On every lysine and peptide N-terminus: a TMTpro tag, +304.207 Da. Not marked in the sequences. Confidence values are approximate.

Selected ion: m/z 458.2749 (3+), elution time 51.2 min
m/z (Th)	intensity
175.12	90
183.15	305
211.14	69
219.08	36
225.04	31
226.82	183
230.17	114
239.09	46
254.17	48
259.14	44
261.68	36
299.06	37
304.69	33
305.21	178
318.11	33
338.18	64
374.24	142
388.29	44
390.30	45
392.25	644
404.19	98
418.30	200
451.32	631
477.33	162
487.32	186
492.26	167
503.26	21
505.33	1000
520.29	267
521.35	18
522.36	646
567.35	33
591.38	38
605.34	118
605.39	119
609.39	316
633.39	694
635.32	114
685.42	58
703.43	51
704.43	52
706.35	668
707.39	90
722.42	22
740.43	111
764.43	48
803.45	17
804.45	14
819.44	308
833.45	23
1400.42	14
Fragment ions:
mz,ion
451.32,y1 +K
522.36,y2 +A
261.68,y2²⁺
609.39,y3 +S
740.43,y4 +M
392.25,b1 +S
505.33,b2 +L
633.39,b3 +Q
764.43,b4 +M
591.38,y3-H2O
722.42,y4-H2O
487.32,b2-H2O
833.45,b5-H2O
477.33,a2
605.39,a3
219.08,int(MS)
305.21,intact tag
Peptide call: SLQMSAK
Confidence in the match: 99%
Modified residues: only the fixed ones
Molecular formula: C47[13C]14H107N11[15N]4O17S
Calculated mass: 1371.8041 Da
Mass error: -0.9 ppm
Bond coverage: 6 of 6
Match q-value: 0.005
Taxon: Bdellovibrio bacteriovorus
Measured neutral mass: 1371.803 Da
Stretches of unproven order: none

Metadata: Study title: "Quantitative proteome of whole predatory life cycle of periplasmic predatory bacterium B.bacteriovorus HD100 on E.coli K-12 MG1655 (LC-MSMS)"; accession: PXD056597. Origin (species): Bdellovibrio bacteriovorus HD100. Sample details: strain: HD100 and K-12 MG1655; material: cell pellet; genotype: wild type; medium: Ca/HEPES buffer. The peptides come from proteins digested with trypsin. The instrument was Orbitrap Fusion Lumos.